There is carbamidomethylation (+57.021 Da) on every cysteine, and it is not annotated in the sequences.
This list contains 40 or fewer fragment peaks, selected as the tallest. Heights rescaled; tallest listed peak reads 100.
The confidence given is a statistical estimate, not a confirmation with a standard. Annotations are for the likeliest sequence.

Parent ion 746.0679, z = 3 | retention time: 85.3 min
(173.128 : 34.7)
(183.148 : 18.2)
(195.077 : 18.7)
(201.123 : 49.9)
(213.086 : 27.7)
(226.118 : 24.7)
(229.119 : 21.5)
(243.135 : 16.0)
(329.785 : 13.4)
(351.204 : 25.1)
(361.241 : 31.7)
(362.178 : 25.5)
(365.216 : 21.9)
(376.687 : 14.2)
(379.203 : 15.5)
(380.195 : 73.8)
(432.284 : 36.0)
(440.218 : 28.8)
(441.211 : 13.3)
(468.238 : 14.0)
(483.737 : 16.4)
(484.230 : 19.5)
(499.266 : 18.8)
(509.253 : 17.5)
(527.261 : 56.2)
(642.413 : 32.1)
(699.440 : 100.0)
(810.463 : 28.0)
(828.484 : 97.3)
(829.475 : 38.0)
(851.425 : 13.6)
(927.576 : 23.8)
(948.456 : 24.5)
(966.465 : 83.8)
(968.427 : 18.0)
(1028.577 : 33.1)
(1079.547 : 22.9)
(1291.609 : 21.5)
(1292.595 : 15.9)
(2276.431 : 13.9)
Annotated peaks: {"361.241": "y3", "432.284": "y4", "642.413": "y6", "699.440": "y7", "828.484": "y8", "243.135": "b2", "380.195": "b3", "527.261": "b4", "376.687": "b6 2+", "851.425": "b7", "966.465": "b8", "483.737": "b8 2+", "1079.547": "b9", "810.463": "y8-H2O", "362.178": "b3-H2O", "509.253": "b4-H2O", "948.456": "b8-H2O", "1291.609": "b11-H2O", "1292.595": "b11-NH3", "499.266": "a4", "173.128": "int TV-CO", "201.123": "int TV", "226.118": "int PQ", "229.119": "int DI"}
Proposed peptides:
1. ELHFPQVDIETVEGPLATIK, probability 0.50
2. ELHFPQVDIETVEGPIATIK, probability 0.50
The I/L forms fit the peaks equally well.
Neutral mass: 2235.182 Da

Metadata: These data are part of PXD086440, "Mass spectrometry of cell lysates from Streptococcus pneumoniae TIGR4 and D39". The study's record names Streptococcus pneumoniae TIGR4 and Streptococcus pneumoniae D39. Cell lysates of Streptococcus pneumoniae strains TIGR4, a TIGR4 prp deletion mutant and D39 were fractionated by size-exclusion chromatography to identify an unknown protease. Protein bands from SDS-PAGE of the collected fractions were excised and identified by LC-MS/MS. Conditions of this sample: strain: D39; genotype: wild type; material: cell lysate; extract: size-exclusion fractions 4-5, >10 kDa, SDS-PAGE band. Proteolysis: trypsin. Mass spectrometer used: Q Exactive HF.